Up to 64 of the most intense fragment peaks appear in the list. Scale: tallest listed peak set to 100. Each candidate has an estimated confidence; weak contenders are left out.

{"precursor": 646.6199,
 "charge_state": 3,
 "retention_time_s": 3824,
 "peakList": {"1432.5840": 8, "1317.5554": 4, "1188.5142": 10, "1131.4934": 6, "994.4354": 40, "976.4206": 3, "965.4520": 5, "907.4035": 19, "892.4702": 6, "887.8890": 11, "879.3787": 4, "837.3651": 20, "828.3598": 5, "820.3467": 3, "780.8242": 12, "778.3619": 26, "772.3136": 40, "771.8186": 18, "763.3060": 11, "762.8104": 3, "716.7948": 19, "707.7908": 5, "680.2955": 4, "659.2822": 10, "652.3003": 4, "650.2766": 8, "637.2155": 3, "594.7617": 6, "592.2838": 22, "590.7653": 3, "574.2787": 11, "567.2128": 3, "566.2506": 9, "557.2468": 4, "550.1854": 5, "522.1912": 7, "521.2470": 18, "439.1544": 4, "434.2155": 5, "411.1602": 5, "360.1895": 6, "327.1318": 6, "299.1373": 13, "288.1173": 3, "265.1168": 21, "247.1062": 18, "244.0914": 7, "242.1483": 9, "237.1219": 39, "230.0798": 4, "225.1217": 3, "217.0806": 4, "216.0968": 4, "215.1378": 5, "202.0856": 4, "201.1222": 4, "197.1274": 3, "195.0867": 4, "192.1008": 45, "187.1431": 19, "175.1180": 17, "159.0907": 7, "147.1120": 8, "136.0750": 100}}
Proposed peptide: YTIQDEGHSEWASC(cam)VR
Posterior probability: 99%
Other candidates: -
Modifications: carbamidomethylation on C14 | Calculated monoisotopic mass: 1936.8374 Da | Bonds covered: 14 of 15 | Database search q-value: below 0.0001 | Stretches of unproven order: C14-V15
Fragment assignments: 136.0750 imm(Y) | 159.0907 imm(W) | 175.1180 y1 | 187.1431 TI-CO internal | 195.0867 GH internal | 197.1274 TI-H2O internal | 215.1378 TI internal | 216.0968 QD-CO internal | 217.0806 SE internal | 237.1219 a2 | 242.1483 IQ internal | 244.0914 QD internal | 247.1062 b2-H2O | 265.1168 b2 | 360.1895 b3-H2O | 411.1602 EGHS internal | 434.2155 y3 | 439.1544 DEGH internal | 521.2470 y4 | 557.2468 y9-H2O++ | 566.2506 y9++ | 574.2787 y5-H2O | 592.2838 y5 | 594.7617 y10++ | 650.2766 y11-H2O++ | 659.2822 y11++ | 707.7908 y12-H2O++ | 716.7948 y12++ | 771.8186 y13-H2O++ | 772.3136 y13-NH3++ | 778.3619 y6 | 780.8242 y13++ | 828.3598 y14-H2O++ | 837.3651 y14++ | 879.3787 y15-NH3++ | 887.8890 y15++ | 907.4035 y7 | 976.4206 y8-H2O | 994.4354 y8 | 1131.4934 y9 | 1188.5142 y10 | 1317.5554 y11 | 1432.5840 y12

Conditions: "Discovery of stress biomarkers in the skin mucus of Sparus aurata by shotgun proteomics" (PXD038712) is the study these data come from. organism=Sparus aurata. The sample: material: skin mucus; treatment: hypoxia. The proteins were cleaved with trypsin. Spectra were acquired on Q Exactive.